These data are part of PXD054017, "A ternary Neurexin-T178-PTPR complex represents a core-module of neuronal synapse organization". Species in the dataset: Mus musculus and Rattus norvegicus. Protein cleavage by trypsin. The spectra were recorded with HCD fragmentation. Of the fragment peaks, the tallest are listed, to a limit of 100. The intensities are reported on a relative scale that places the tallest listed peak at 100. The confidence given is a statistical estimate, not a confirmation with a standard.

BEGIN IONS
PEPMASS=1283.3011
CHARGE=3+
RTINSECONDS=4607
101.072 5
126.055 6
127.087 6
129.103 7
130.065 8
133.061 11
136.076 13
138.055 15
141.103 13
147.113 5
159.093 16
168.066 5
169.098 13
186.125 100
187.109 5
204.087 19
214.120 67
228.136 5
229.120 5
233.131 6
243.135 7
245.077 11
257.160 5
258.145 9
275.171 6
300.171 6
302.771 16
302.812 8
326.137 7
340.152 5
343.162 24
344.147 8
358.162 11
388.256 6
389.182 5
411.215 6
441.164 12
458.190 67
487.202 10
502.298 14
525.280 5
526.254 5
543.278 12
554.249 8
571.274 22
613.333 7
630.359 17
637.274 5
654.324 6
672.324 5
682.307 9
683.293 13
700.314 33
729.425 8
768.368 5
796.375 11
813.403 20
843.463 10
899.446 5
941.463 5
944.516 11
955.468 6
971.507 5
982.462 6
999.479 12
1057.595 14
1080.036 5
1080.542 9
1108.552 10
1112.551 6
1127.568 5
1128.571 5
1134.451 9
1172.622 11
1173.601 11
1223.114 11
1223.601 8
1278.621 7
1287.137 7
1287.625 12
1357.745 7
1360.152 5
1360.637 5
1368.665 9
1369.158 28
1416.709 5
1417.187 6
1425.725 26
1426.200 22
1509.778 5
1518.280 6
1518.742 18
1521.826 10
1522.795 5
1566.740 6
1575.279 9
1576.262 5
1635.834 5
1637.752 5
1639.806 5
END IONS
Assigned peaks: y1+ 147.113 | y2+ 275.171 | y3+ 388.256 | y4+ 502.298 | y5+ 630.359 | y6+ 729.425 | y7+ 843.463 | y8+ 944.516 | y9+ 1057.595 | y10+ 1172.622 | y12+ 1357.745 | y14+ 1635.834 | y19++ 1080.036 | y20++ 1108.552 | y23++ 1287.137 | y24++ 1368.665 | b2+ 214.120 | b3+ 343.162 | b4+ 458.190 | b5+ 571.274 | b6+ 700.314 | b7+ 813.403 | b8+ 999.479 | b9+ 1112.551 | y1-H2O+ 129.103 | y2-H2O+ 257.160 | y2-NH3+ 258.145 | y4-NH3++ 243.135 | y5-NH3+ 613.333 | y23-NH3++ 1278.621 | y24-NH3++ 1360.152 | y25-NH3++ 1416.709 | b3-NH3+ 326.137 | b4-NH3+ 441.164 | b5-NH3+ 554.249 | b6-H2O+ 682.307 | b6-NH3+ 683.293 | b7-NH3+ 796.375 | b8-NH3+ 982.462 | a2+ 186.125 | a5+ 543.278 | a6+ 672.324 | int. VQ 228.136 | int. VE 229.120 | int. ED 245.077 | int. LW 300.171 | int. EDI-H2O 340.152 | int. VED 344.147 | int. EDI 358.162 | int. EDIE 487.202 | imm(Q) 101.072 | imm(Y) 136.076 | imm(W) 159.093 | y19++ 13C 1080.542 | y24++ 13C 1369.158
Sequence: NVEDIELWLYEVEGHLASDDYGKDLTNVQNLQK (99%)
PTMs: none
Chemical formula: C170H259N43O59
Monoisotopic mass: 3846.8588 Da
Precursor error: +5.9 ppm
Order not fixed by the main ion series: N1-V2, E11-E13, H15-D19, D20-Y21, G22-K23